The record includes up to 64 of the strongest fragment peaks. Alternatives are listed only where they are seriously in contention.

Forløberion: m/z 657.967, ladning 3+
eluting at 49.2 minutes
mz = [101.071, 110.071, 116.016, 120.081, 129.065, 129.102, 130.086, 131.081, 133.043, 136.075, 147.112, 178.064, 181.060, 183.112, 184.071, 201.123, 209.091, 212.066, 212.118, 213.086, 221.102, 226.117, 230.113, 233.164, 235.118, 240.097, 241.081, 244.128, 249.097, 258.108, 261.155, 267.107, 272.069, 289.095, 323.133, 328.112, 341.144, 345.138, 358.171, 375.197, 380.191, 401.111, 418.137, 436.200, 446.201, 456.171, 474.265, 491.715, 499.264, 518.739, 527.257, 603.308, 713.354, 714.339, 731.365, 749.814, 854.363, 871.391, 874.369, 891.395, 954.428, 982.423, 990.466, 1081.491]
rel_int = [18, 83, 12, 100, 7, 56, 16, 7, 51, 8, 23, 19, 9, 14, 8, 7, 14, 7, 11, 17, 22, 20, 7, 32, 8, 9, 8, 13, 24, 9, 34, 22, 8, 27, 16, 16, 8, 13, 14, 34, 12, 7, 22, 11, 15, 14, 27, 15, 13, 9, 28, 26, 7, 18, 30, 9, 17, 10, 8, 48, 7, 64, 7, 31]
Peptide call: FLEHPDDQVC(+57.02)QEVNNK (0.99)
PTMs: carbamidomethylation on C10
Chemical formula: C83H126N24O30S
Share of listed intensity explained: 81%
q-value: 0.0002
Protein's organism: Brugia malayi
Identified fragments:
147.112,y1 +K
131.081,y2(2+) +N
375.197,y3 +N
474.265,y4 +V
603.308,y5 +E
731.365,y6 +Q
891.395,y7 +C(+57.02)
446.201,y7(2+)
990.466,y8 +V
261.155,b2 +FL
527.257,b4 +EH
854.363,b7 +PDD
982.423,b8 +Q
491.715,b8(2+)
1081.491,b9 +V
749.814,b12(2+) +C(+57.02)QE
129.102,y1-H2O
130.086,y1-NH3
244.128,y2-NH3
358.171,y3-NH3
713.354,y6-H2O
714.339,y6-NH3
874.369,y7-NH3
233.164,a2
499.264,a4
954.428,a8
213.086,PD internal
230.113,QE-CO internal
235.118,HP internal
240.097,QE-H2O internal
249.097,EH-H2O internal
258.108,QE internal
267.107,EH internal
289.095,C(+57.02)Q internal
328.112,PDD internal
380.191,LEH internal
418.137,C(+57.02)QE internal
456.171,PDDQ internal
101.071,Q immonium
110.071,H immonium
120.081,F immonium
133.043,C(cam) immonium

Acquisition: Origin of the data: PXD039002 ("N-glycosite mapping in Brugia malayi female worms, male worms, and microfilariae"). The sample material stems from Brugia malayi. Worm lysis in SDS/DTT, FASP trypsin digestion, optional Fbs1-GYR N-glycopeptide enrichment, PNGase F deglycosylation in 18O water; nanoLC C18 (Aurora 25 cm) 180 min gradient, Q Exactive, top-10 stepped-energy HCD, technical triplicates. Conditions of this sample: material: microfilariae; time: microfilariae; treatment: PNGase F deglycosylation in 18O water; extract: total tryptic peptides (no enrichment). Protease used: trypsin. Which instrument and fragmentation? Q Exactive and HCD.